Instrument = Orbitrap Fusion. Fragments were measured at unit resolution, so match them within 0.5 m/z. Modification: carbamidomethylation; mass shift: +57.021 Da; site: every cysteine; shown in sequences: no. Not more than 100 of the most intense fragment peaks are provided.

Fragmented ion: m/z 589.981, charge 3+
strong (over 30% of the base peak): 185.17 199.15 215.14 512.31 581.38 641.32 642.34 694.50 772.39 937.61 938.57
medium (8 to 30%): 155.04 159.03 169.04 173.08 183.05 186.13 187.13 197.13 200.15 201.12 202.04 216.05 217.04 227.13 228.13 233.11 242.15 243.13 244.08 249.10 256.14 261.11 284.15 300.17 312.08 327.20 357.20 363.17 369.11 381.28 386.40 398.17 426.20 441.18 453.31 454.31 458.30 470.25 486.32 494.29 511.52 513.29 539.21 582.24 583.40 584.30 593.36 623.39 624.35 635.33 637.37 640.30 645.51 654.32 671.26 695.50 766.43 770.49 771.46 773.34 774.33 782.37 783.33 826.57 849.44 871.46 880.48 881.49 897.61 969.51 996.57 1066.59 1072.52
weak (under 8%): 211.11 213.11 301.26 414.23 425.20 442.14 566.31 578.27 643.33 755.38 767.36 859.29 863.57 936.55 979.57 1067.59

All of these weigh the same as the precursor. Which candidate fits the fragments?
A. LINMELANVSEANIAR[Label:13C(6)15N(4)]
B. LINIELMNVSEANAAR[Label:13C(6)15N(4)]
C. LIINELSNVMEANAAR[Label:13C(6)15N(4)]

C. Number of matched b and y ions: 8 for A, 13 for B and 18 for C.

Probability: 0.99
Interpreted peaks: {"y1+": 185.17, "a2+": 199.15, "b2+": 227.13, "y2+": 256.14, "y3+": 327.20, "y4+": 441.18, "y4+ isotope": 442.14, "b4+": 454.31, "y5-H2O+": 494.29, "y5+": 512.31, "y5+ isotope": 513.29, "b5-NH3+": 566.31, "b5+": 583.40, "b5+ isotope": 584.30, "y11++": 593.36, "y6+": 641.32, "y6+ isotope": 642.34, "y7-NH3+": 755.38, "b7-NH3+": 766.43, "y7+": 772.39, "y7+ isotope": 773.34, "y8+": 871.46, "b8+": 897.61, "b9-NH3+": 979.57, "b9+": 996.57, "y10+": 1072.52}